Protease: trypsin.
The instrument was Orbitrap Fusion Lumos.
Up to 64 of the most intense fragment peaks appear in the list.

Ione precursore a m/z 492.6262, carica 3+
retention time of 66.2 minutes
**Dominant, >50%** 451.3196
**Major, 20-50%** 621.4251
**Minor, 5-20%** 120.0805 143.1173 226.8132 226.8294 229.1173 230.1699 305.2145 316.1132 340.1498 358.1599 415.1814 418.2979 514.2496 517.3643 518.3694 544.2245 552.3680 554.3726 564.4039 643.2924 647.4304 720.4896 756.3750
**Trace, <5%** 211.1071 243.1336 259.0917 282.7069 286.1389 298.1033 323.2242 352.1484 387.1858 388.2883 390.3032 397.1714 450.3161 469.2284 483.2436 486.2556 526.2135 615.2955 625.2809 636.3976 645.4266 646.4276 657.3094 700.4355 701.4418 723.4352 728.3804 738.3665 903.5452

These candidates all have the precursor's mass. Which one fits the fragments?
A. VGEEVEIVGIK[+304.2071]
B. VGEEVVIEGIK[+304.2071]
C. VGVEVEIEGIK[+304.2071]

A; VGEEVEIVGIK[+304.2071].

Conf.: 98%
Peak identities:
| m/z | ion |
|---|---|
| 211.1071 | internal EV-18 |
| 229.1173 | internal EV |
| 243.1336 | internal EI |
| 259.0917 | internal EE |
| 282.7069 | y2^2+ |
| 286.1389 | b3 |
| 298.1033 | internal GEE-18 |
| 305.2145 | cleaved tag |
| 316.1132 | internal GEE |
| 340.1498 | internal EEV-18 |
| 358.1599 | internal EEV |
| 387.1858 | a4 |
| 397.1714 | b4-18 |
| 415.1814 | b4 |
| 451.3196 | y1 |
| 486.2556 | a5 |
| 514.2496 | b5 |
| 564.4039 | y2 |
| 615.2955 | a6 |
| 621.4251 | y3 |
| 625.2809 | b6-18 |
| 643.2924 | b6 |
| 720.4896 | y4 |
| 728.3804 | a7 |
| 738.3665 | b7-18 |
| 756.3750 | b7 |